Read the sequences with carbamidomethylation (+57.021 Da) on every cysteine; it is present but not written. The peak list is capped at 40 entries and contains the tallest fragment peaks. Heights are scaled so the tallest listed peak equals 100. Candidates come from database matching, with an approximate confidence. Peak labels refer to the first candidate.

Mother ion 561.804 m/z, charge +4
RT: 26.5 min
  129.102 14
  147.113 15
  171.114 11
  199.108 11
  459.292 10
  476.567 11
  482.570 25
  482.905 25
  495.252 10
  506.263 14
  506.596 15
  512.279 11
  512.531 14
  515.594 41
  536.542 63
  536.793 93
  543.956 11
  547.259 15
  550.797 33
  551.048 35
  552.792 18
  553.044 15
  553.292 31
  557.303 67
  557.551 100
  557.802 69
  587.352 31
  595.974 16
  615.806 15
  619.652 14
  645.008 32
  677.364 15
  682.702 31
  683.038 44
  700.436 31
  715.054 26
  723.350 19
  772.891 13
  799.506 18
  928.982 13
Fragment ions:
147.113  y1
459.292  y4
587.352  y5
700.436  y6
799.506  y7
645.008  y17^3
682.702  y18^3
512.279  y18^4
715.054  y19^3
536.542  y19^4
199.108  b2
615.806  b11^2
723.350  b13^2
482.570  b13^3
772.891  b14^2
515.594  b14^3
553.292  b15^3
595.974  b16^3
928.982  b17^2
619.652  b17^3
129.102  y1-H2O
171.114  a2
557.303  precursor-H2O^4
557.551  precursor-NH3^4
482.905  b13^3 M+1
512.531  y18^4 M+1
536.793  y19^4 M+1
557.802  precursor-NH3^4 M+1
683.038  y18^3 M+1
Best candidate: TPLHVCAEKGHSQVLQAIQK
Estimated probability: 99%
PTMs: only the fixed ones
Monoisotopic mass: 2243.1845 Da
Explained intensity: 82%
Cleavages seen: 10 of 19

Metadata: Sample conditions: run type: standard. Fragmentation used: HCD. The peptides are synthetic standards.